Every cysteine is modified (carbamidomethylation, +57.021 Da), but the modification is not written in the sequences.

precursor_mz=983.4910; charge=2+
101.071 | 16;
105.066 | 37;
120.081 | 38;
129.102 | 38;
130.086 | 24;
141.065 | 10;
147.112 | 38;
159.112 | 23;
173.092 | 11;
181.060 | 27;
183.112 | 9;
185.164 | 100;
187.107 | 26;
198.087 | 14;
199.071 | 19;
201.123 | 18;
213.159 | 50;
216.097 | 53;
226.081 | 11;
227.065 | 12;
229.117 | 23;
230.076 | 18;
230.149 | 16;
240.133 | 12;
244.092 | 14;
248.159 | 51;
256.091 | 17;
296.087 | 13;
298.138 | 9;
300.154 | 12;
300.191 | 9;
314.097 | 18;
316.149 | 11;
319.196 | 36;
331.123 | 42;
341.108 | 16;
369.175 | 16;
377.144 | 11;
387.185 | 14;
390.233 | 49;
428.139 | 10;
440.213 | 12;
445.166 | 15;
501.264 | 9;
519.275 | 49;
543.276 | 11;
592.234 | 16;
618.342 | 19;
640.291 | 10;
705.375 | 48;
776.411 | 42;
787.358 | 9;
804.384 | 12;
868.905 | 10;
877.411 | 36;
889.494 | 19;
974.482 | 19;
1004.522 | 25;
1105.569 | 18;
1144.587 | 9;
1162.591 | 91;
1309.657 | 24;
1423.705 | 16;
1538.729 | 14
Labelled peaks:
147.112: y1 +K
248.159: y2 +T
319.196: y3 +A
390.233: y4 +A
519.275: y5 +E
618.342: y6 +V
705.375: y7 +S
776.411: y8 +A
889.494: y9 +L
1004.522: y10 +D
1105.569: y11 +T
1162.591: y12 +G
1309.657: y13 +F
1423.705: y14 +N
1538.729: y15 +D
877.411: y17^2 +SQ
213.159: b2 +LV
300.191: b3 +S
543.276: b5 +QD
804.384: b7 +NF
129.102: y1-H2O
130.086: y1-NH3
230.149: y2-H2O
501.264: y5-H2O
1144.587: y12-H2O
868.905: y17-NH3^2
640.291: b6-NH3
787.358: b7-NH3
185.164: a2
974.482: precursor-H2O^2
159.112: internal VS-CO
173.092: internal AT
187.107: internal VS
198.087: internal SQ-H2O
201.123: internal DL-CO
216.097: internal SQ
229.117: internal DL
230.076: internal DN
244.092: internal QD
298.138: internal SVE-H2O
300.154: internal DLA
316.149: internal SVE
331.123: internal SQD
377.144: internal DNF
387.185: internal GTDL
445.166: internal SQDN
101.071: immonium Q
120.081: immonium F
Peptide: LVSQDNFGTDLASVEAATK
Match probability: 0.99
Mods: none | Theoretical neutral mass: 1964.9691 Da | Bond coverage: 17 of 18 | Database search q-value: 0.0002 | Residues whose order the peaks leave open: L1-V2

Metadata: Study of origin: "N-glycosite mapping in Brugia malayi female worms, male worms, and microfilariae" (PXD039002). The origin of the sample is Brugia malayi. Conditions of this sample: material: microfilariae; time: microfilariae; treatment: PNGase F deglycosylation in 18O water; extract: total tryptic peptides (no enrichment). Digestion: trypsin. Peptides were fragmented with HCD and the spectra were recorded on Q Exactive.